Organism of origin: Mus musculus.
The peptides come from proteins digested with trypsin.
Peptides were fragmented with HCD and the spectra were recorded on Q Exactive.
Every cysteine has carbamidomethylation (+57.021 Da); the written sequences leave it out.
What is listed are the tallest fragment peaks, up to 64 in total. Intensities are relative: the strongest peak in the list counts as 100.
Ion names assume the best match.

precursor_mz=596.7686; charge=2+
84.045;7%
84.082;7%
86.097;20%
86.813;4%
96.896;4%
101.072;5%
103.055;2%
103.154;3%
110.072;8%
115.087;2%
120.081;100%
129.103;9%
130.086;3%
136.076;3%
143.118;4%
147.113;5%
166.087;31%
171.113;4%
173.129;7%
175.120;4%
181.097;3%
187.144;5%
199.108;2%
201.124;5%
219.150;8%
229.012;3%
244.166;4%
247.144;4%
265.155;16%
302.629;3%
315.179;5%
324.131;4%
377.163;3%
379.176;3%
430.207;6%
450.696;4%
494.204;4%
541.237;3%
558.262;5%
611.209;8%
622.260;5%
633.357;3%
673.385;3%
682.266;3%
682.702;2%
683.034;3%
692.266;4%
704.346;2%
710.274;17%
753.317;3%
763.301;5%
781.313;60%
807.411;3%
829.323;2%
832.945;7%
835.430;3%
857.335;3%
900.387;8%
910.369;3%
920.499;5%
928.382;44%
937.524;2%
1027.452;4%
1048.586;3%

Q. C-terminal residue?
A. Phenylalanine (F).

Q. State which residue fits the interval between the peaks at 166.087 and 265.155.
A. With a residue mass of 99.068, valine (V) matches the gap of 99.068.

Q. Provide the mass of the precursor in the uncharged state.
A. Subtract 1.00728 from the m/z and multiply the result by 2: 1191.523 Da.

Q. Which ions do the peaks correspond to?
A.
* 166.087 = y1
* 265.155 = y2
* 324.131 = b3
* 611.209 = b6
* 710.274 = b7
* 781.313 = b8
* 928.382 = b9
* 1027.452 = b10
* 247.144 = y2-H2O
* 692.266 = b7-H2O
* 763.301 = b8-H2O
* 910.369 = b9-H2O
* 753.317 = a8
* 900.387 = a9
* 143.118 = internal VA-CO
* 171.113 = internal VA
* 110.072 = imm H
* 120.081 = imm F

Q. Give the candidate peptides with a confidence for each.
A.
  ADHGDDVAFVF | firm

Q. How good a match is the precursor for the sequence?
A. The calculated m/z comes out at 596.7671, for an error of +2.5 ppm.